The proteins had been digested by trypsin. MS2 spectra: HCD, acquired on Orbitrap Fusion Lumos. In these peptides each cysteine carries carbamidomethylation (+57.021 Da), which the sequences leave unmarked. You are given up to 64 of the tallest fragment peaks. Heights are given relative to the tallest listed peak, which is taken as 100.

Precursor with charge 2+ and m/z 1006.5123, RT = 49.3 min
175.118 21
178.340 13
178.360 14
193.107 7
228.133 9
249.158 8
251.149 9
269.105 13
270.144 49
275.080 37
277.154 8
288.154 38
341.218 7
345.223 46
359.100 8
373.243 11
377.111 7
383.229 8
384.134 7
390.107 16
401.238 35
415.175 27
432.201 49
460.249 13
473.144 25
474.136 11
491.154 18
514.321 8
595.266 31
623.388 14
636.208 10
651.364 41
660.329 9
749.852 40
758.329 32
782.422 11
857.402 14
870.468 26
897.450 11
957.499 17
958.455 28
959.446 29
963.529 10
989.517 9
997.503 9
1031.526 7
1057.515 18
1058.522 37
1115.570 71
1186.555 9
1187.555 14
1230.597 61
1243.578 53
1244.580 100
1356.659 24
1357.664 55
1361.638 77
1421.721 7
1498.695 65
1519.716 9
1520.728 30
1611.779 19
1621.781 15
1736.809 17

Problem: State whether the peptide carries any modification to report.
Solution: Nope.

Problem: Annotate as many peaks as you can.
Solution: {"1361.638": "y13", "1115.570": "y11", "1498.695": "y14", "1230.597": "y12", "270.144": "b3-H2O", "345.223": "y3", "749.852": "y14++", "288.154": "b3", "401.238": "b4", "870.468": "y8", "175.118": "y1", "1611.779": "y15", "957.499": "y9", "269.105": "int(HM)", "460.249": "y4", "782.422": "b7", "897.450": "b8", "373.243": "a4", "997.503": "p-H2O++", "251.149": "int(LH)", "660.329": "y6", "383.229": "b4-H2O", "514.321": "b5", "384.134": "int(HMD)"}

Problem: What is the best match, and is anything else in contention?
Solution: SSLLLHMDGTSPIAEDIGR
ID confidence: very strong